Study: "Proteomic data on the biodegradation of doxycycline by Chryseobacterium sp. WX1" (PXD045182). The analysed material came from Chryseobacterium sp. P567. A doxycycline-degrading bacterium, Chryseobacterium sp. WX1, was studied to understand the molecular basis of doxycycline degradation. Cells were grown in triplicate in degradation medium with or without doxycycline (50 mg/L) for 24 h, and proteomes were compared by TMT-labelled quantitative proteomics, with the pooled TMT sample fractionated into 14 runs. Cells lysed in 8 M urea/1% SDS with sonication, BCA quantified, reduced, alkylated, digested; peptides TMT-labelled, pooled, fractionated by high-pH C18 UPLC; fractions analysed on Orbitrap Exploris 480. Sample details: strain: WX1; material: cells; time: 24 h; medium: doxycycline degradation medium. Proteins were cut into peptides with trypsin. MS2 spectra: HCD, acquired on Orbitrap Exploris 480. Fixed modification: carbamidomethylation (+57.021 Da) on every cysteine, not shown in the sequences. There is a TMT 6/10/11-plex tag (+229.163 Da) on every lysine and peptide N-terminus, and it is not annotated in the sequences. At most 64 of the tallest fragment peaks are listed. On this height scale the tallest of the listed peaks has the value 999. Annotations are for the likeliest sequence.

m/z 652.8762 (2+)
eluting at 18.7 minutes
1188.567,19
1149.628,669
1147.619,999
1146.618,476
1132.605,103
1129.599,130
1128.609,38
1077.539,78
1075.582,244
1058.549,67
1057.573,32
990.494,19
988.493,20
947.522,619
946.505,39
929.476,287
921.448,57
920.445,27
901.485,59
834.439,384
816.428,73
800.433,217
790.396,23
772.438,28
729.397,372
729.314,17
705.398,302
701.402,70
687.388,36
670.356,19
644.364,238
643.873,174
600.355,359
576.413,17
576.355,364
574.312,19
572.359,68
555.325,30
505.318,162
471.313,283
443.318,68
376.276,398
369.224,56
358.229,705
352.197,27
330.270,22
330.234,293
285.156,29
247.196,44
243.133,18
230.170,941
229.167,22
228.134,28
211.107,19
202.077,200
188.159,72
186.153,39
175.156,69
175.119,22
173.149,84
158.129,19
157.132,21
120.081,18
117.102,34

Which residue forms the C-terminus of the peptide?
Lysine [K].

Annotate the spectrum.
  376.276 y1
  505.318 y2
  576.355 y3
  705.398 y4
  834.439 y5
  947.522 y6
  358.229 b1
  471.313 b2
  600.355 b3
  729.397 b4
  800.433 b5
  929.476 b6
  687.388 y4-H2O
  816.428 y5-H2O
  330.234 a1
  443.318 a2
  572.359 a3
  701.402 a4
  772.438 a5
  901.485 a6
  643.873 precursor-H2O(2+)
  644.364 precursor-NH3(2+)
  243.133 LE internal
  230.170 cleaved tag

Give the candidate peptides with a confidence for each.
QLEEAEK (confident, 99%)

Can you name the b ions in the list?
b1, b2, b3, b4, b5 and b6.